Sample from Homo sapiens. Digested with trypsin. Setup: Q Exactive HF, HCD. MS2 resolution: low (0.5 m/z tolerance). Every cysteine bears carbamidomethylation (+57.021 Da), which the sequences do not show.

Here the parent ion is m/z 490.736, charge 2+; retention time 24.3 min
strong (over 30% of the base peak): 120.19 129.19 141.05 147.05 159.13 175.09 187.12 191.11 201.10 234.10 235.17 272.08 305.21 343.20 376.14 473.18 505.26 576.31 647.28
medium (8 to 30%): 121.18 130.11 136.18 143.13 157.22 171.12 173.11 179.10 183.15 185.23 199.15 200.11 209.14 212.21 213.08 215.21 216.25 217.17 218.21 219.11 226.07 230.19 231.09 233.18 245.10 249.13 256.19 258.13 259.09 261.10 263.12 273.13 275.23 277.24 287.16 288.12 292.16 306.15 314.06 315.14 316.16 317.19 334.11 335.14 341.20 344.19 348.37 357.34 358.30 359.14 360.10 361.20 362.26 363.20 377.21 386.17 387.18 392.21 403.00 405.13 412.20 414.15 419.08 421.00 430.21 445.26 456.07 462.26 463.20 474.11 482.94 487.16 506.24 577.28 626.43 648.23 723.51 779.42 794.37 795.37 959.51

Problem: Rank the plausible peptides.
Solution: ADFAAEAASK
Chance of being right: 99%
Lower-ranked matches: none in contention

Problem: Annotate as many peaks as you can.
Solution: y6 (576.31), y7 (647.28), immonium F (120.19), y2 (234.10), y4 (376.14), y3 (305.21), a2 (159.13), b2 (187.12), y1 (147.05), y5 (505.26), y6 M+1 (577.28), y7 M+1 (648.23), b3 (334.11), y3-NH3 (288.12), y8 (794.37), y4 M+1 (377.21), y4-NH3 (359.14), b3-H2O (316.16), y3-H2O (287.16), y8 M+1 (795.37), y5 M+1 (506.24), b4-H2O (387.18), b4 (405.13)

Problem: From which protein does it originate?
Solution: Ubiquitin-associated and SH3 domain-containing protein B (UBASH3B, Q8TF42), residues 190 to 199.

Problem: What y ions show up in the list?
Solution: y1, y2, y3, y4, y5, y6, y7 and y8.